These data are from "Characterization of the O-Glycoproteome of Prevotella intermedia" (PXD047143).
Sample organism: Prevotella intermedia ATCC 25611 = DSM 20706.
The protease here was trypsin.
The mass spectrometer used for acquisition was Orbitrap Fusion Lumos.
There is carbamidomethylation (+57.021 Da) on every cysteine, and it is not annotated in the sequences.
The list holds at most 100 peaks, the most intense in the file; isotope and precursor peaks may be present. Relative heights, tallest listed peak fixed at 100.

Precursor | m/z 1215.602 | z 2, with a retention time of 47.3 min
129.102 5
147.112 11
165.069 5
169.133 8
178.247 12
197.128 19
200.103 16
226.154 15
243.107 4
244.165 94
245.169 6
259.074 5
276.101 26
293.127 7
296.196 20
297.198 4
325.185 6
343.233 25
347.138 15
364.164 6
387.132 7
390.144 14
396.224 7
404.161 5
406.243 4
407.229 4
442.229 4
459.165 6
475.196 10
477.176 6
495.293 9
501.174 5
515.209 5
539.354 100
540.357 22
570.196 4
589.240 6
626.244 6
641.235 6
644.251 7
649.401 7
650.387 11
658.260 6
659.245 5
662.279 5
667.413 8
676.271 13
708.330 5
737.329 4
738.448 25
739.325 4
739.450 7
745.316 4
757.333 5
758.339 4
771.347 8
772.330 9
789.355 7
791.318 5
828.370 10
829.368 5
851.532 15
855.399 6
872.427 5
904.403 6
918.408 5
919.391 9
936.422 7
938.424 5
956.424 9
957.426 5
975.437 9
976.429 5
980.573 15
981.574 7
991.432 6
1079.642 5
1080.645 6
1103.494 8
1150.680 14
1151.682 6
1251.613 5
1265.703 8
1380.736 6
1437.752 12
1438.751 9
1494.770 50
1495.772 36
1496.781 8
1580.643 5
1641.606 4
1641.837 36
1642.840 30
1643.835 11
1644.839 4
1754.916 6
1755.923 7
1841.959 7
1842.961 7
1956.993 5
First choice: AQM(+15.99)QNSLFGGDDAVEIAQPVVPK
Assignment confidence: 0.99
Mods: oxidation on M3
Molecular formula: C105H168N28O36S
Share of listed intensity explained: 80%
Bond coverage: 20 of 22
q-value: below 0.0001
Observed mass: 2429.189 Da
Stretches of unproven order: A1-Q2, P19-V20
Annotation:
539.354  y5
244.165  y2
1494.770  y15
1641.837  y16
1495.772  y15 M+1
1642.840  y16 M+1
276.101  internal QM(+15.99)
343.233  y3
738.448  y7
540.357  y5 M+1
296.196  internal PVV
197.128  internal PV
200.103  b2
226.154  y2-H2O
980.573  y9
347.138  b3
851.532  y8
390.144  internal M(+15.99)QN
1150.680  y11
676.271  b6
1437.752  y14
650.387  y6-NH3
1643.835  y16 M+2
147.112  y1
475.196  b4
1438.751  y14 M+1
772.330  b7-NH3
975.437  b9-H2O
919.391  b8-NH3
169.133  internal PV-CO
1265.703  y12
1496.781  y15 M+2
667.413  y6
771.347  b7-H2O
1755.923  y17 M+1
739.450  y7 M+1
1842.961  y18 M+1
981.574  y9 M+1
396.224  internal AQPV
1841.959  y18
789.355  b7
936.422  b8
1151.682  y11 M+1
1080.645  y10 M+1
245.169  y2 M+1
477.176  internal M(+15.99)QNS
1754.916  y17
1380.736  y13
658.260  b6-H2O
589.240  b5
325.185  internal QPV
404.161  internal QM(+15.99)Q
1079.642  y10
659.245  b6-NH3
129.102  y1-H2O
918.408  b8-H2O
872.427  b8-CH4SO
297.198  internal PVV M+1
1644.839  y16 M+3
243.107  internal QN
442.229  internal EIAQ